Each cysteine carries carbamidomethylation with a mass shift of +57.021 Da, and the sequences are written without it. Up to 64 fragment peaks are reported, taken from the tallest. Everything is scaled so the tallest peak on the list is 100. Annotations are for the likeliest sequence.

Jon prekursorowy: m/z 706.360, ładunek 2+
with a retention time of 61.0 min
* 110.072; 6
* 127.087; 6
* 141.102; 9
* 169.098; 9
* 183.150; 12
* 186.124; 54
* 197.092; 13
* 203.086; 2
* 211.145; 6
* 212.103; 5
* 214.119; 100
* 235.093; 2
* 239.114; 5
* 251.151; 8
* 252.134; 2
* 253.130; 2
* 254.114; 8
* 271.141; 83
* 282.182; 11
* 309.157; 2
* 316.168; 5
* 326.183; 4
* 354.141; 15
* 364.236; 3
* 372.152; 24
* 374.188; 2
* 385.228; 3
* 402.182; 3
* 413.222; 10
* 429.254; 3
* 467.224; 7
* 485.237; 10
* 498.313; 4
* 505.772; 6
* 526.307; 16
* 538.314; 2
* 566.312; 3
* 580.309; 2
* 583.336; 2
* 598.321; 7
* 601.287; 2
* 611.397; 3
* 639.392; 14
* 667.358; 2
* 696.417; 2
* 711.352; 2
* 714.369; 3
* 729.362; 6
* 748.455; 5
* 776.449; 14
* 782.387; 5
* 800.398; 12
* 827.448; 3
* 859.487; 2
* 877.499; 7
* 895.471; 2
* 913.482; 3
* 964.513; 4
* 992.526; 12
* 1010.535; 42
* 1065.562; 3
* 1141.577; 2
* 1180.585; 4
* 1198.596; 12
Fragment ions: 235.093 (y2); 372.152 (y3); 485.237 (y4); 598.321 (y5); 729.362 (y6); 800.398 (y7); 913.482 (y8); 1010.535 (y9); 505.772 (y9++); 1141.577 (y10); 1198.596 (y11); 214.119 (b2); 271.141 (b3); 402.182 (b4); 354.141 (y3-H2O); 467.224 (y4-H2O); 580.309 (y5-H2O); 711.352 (y6-H2O); 782.387 (y7-H2O); 895.471 (y8-H2O); 992.526 (y9-H2O); 1180.585 (y11-H2O); 197.092 (b2-NH3); 253.130 (b3-H2O); 254.114 (b3-NH3); 186.124 (a2); 374.188 (a4); 183.150 (int PI-CO); 203.086 (int AM); 211.145 (int PI); 239.114 (int HT); 251.151 (int LH); 282.182 (int PIA); 316.168 (int IAM); 364.236 (int LLH); 413.222 (int MPIA); 429.254 (int IAML); 526.307 (int PIAML); 639.392 (int PIAMLL); 110.072 (H immonium)
Proposed peptide: NVGMPIAMLLHTD - secure
Modifications: none
Elemental formula: C61H102N16O18S2
Calculated monoisotopic mass: 1410.6999 Da
Intensity explained: 84%
Cleavages seen: 10 of 12
Precursor neutral mass: 1410.705 Da
Order not shown by the fragments: N1-V2, T12-D13

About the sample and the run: The sample is from Homo sapiens. The fragmentation method was HCD.